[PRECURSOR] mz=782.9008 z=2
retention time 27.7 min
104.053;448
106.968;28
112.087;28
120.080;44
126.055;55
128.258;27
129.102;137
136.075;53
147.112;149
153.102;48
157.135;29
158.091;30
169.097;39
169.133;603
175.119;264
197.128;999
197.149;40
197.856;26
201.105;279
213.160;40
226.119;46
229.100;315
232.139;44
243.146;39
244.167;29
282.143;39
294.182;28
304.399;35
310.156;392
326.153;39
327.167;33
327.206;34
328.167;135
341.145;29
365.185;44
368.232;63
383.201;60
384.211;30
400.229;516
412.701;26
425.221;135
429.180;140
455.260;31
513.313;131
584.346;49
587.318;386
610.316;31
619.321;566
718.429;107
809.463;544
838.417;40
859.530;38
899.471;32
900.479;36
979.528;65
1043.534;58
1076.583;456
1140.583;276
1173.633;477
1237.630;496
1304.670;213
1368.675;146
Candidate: VPMPPAM(diox)PQALPAGR (probable)
Modifications: dioxidation on M7
Molecular formula: C68H113N19O19S2
Calculated mass: 1563.7902 Da
Matched intensity: 69%
Bond coverage: 10 of 14
Protein match: CSD domain-containing protein (PCOR1329_LOCUS25688, A0ABN9S1I9)
Neutral mass: 1563.787 Da
Residues whose order the peaks leave open: V1-P2, A6-M7, P8-Q9, P12-A13
Identified fragments: 104.053: Imm-M, 112.087: Imm-R-NH3, 158.091: y1-NH3, 169.097: internal PA, 169.133: a2, 175.119: y1, 197.128: b2, 201.105: internal PM-CO, 226.119: internal PQ, 229.100: internal PM, 232.139: y2, 310.156: b3-H2O, 326.153: internal PMP, 328.167: b3, 383.201: y4-NH3, 400.229: y4, 425.221: b4, 429.180: internal PPAM(diox), 513.313: y5, 584.346: y6, 619.321: y12++, 809.463: y8, 1043.534: y10, 1140.583: y11, 1237.630: y12, 1368.675: y13

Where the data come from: The sample was sourced from Prorocentrum donghaiense. Trypsin digestion, Strata-X C18 desalting, high-pH reversed-phase fractionation into 10 fractions, each analysed twice by nano-LC-MS/MS on a Q Exactive HF, data-dependent top-30 acquisition, label-free. Sample conditions: material: cells (field phytoplankton); setting: coastal sea, dinoflagellate bloom area; extract: tryptic peptides, high-pH reversed-phase fraction. The peptides come from proteins digested with trypsin. Note that the data were acquired on Q Exactive HF with HCD fragmentation.